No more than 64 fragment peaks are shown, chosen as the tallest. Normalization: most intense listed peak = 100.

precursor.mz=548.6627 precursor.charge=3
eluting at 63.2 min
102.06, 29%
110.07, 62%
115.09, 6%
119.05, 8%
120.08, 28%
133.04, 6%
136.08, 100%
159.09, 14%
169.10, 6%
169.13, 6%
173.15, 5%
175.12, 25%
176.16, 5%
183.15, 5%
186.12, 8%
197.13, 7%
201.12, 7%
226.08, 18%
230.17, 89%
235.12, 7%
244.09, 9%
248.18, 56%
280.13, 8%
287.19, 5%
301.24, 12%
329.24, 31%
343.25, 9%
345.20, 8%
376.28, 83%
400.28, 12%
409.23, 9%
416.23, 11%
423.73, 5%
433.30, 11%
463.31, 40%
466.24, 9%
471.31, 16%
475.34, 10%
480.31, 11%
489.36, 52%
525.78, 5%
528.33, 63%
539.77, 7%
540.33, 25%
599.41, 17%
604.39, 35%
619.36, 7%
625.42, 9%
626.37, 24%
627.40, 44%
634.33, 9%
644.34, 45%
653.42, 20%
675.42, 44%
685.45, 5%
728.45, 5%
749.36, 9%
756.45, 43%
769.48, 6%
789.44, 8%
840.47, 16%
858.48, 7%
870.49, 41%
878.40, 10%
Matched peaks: Imm-E 102.06 | intact tag 230.17 | b1+ 287.19 | y1+ 376.28 | b2+ 400.28 | b3+ 471.31 | y2+ 489.36 | b4+ 528.33 | a5+ 599.41 | y3+ 604.39 | b5+ 627.40 | y4+ 675.42 | a6+ 728.45 | b6+ 756.45 | b7+ 870.49
Peptide: [+229.1629]-GLAGVENVADLK[+229.1629] 99%
Intensity explained: 43%
Backbone bonds with an ion: 11 of 11
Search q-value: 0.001
Species: Oreochromis niloticus
Measured neutral mass: 1642.966 Da
Order not fixed by the main ion series: none

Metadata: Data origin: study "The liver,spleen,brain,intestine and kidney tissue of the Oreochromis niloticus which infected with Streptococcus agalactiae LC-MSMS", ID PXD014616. The sample derives from Oreochromis niloticus niloticus. Proteins were subjected to digestion with trypsin. Instrument = Q Exactive; fragmentation = HCD.